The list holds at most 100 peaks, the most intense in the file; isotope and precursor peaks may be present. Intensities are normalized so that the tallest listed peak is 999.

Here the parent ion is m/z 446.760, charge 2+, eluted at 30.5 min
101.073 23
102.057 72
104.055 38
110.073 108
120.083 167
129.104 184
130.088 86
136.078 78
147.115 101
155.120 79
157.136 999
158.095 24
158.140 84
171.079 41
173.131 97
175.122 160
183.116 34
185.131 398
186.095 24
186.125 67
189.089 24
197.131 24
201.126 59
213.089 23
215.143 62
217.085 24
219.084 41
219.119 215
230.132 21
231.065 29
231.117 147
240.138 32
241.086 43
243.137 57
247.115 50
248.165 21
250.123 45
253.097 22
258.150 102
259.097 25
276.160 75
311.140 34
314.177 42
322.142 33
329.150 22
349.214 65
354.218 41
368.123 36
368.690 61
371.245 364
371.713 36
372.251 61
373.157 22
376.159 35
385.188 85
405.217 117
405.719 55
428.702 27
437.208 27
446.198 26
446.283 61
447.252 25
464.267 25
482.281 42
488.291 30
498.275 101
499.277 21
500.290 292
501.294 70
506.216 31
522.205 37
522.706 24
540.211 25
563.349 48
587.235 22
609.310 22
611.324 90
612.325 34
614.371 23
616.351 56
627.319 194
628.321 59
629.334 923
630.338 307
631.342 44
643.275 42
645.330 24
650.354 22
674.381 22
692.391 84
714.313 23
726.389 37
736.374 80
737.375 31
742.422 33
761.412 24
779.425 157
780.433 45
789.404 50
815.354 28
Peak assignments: 102.06 [immonium E] | 129.10 [y1-H2O] | 130.09 [y1-NH3] | 147.12 [y1] | 173.13 [a2] | 183.12 [b2-H2O] | 201.13 [b2] | 248.17 [y2] | 349.21 [y3] | 563.35 [y5] | 674.38 [y6-H2O] | 692.39 [y6] | 761.41 [y7-H2O] | 779.43 [y7] | 780.43 [y7 isotope]
Assignment: LSETITTK [0.90]
Modifications: none
Elemental formula: C38H69N9O15
Monoisotopic mass: 891.4913 Da
Matched intensity: 13%
Bond coverage: 6 of 7

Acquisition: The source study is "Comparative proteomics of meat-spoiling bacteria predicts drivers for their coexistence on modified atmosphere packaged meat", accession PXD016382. Sample details: material: bacterial cells; medium: meat simulation medium; time: exponential growth phase. The protease here was trypsin. Note that the data were acquired on Q Exactive HF-X with HCD fragmentation.